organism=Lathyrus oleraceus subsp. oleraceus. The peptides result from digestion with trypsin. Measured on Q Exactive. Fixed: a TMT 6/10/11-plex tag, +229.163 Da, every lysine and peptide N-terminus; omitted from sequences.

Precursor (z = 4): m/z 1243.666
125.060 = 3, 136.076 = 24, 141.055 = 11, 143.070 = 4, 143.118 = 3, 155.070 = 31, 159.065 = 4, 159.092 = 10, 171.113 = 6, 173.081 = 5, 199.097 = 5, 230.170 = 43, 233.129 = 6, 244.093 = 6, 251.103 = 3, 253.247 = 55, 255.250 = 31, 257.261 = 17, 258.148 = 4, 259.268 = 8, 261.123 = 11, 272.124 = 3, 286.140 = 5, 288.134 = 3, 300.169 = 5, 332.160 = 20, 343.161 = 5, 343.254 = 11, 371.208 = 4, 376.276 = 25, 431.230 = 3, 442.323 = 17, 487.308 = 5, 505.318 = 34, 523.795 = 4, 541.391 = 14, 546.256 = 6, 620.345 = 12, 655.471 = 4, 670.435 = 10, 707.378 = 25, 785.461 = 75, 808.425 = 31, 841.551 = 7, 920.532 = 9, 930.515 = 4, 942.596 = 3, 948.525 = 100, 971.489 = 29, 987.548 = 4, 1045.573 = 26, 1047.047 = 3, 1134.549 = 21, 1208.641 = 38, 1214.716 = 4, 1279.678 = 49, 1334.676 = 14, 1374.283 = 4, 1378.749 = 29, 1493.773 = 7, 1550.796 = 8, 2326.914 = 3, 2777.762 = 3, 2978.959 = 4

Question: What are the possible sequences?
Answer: LVVEDYPYAVDGLEIWAIIKTWVQDYVSLYYTSDEK (high, 99%)

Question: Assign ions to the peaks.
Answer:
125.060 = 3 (?), 136.076 = 24 (imm(Y)), 141.055 = 11 (?), 143.070 = 4 (?), 143.118 = 3 (int AV-28), 155.070 = 31 (?), 159.065 = 4 (?), 159.092 = 10 (imm(W)), 171.113 = 6 (int AV), 173.081 = 5 (?), 199.097 = 5 (?), 230.170 = 43 (cleaved tag), 233.129 = 6 (int YP-28), 244.093 = 6 (int QD), 251.103 = 3 (?), 253.247 = 55 (?), 255.250 = 31 (?), 257.261 = 17 (?), 258.148 = 4 (?), 259.268 = 8 (?), 261.123 = 11 (int YP), 272.124 = 3 (int VDG), 286.140 = 5 (int AVD), 288.134 = 3 (int TW), 300.169 = 5 (int IW), 332.160 = 20 (int PYA), 343.161 = 5 (int VQD), 343.254 = 11 (b(1)), 371.208 = 4 (int IWA), 376.276 = 25 (y(1)), 431.230 = 3 (int PYAV), 442.323 = 17 (b(2)), 487.308 = 5 (y(2)-18), 505.318 = 34 (y(2)), 523.795 = 4 (?), 541.391 = 14 (b(3)), 546.256 = 6 (int PYAVD), 620.345 = 12 (y(3)), 655.471 = 4 (int AIIK), 670.435 = 10 (b(4)), 707.378 = 25 (y(4)), 785.461 = 75 (b(5)), 808.425 = 31 (y(5)), 841.551 = 7 (?), 920.532 = 9 (a(6)), 930.515 = 4 (b(6)-18), 942.596 = 3 (?), 948.525 = 100 (b(6)), 971.489 = 29 (y(6)), 987.548 = 4 (?), 1045.573 = 26 (b(7)), 1047.047 = 3 (?), 1134.549 = 21 (y(7)), 1208.641 = 38 (b(8)), 1214.716 = 4 (?), 1279.678 = 49 (b(9)), 1334.676 = 14 (y(9)), 1374.283 = 4 (?), 1378.749 = 29 (b(10)), 1493.773 = 7 (b(11)), 1550.796 = 8 (b(12)), 2326.914 = 3 (?), 2777.762 = 3 (?), 2978.959 = 4 (?)